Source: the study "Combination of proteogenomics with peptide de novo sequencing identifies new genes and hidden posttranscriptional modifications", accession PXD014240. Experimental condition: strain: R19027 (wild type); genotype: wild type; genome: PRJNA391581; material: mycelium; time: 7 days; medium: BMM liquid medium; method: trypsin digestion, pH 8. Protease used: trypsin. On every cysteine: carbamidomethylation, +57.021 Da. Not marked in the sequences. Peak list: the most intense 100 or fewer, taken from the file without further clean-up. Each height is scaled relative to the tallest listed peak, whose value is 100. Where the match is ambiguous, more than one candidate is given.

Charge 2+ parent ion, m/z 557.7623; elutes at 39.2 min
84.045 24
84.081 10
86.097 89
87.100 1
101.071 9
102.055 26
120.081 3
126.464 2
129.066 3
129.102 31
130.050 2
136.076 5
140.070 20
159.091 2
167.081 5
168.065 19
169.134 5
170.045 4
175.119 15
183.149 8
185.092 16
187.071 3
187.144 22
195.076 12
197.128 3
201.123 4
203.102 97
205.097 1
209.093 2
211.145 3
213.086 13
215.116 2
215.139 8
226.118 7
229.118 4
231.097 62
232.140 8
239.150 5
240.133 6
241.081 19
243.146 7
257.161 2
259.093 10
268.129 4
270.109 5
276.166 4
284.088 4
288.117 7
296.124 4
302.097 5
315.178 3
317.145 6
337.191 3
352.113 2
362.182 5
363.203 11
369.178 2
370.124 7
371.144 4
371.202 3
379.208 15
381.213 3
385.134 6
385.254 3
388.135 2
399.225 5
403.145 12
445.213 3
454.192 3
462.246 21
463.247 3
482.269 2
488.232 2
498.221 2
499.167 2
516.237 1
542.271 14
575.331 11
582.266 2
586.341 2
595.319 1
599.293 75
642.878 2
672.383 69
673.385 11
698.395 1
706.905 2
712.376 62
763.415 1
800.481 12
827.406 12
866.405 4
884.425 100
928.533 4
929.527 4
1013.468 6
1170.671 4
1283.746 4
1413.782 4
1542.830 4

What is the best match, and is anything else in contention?
#1 TEGDLGYFGR | 99%

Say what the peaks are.
  84.045 imm(E-H2O)
  86.097 imm(L/I)
  87.100 imm(L/I)+i
  102.055 imm(E)
  120.081 imm(F)
  136.076 imm(Y)
  175.119 y1
  187.071 internal-EG
  201.123 internal-DL-CO
  203.102 a2
  205.097 internal-FG
  213.086 b2-H2O
  215.116 y2-NH3
  229.118 internal-DL
  231.097 b2
  232.140 y2
  270.109 b3-H2O
  284.088 internal-EGD-H2O
  288.117 b3
  302.097 internal-EGD
  362.182 y3-NH3
  379.208 y3
  385.134 b4-H2O
  403.145 b4
  498.221 b5-H2O
  542.271 y4
  582.266 y5-NH3
  599.293 y5
  712.376 y6
  827.406 y7
  884.425 y8
  1013.468 y9

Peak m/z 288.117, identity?
The identity of the m/z 288.117 peak is b3: the first 3 residues (TEG), charge 1+.

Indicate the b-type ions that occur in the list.
b2, b3 and b4.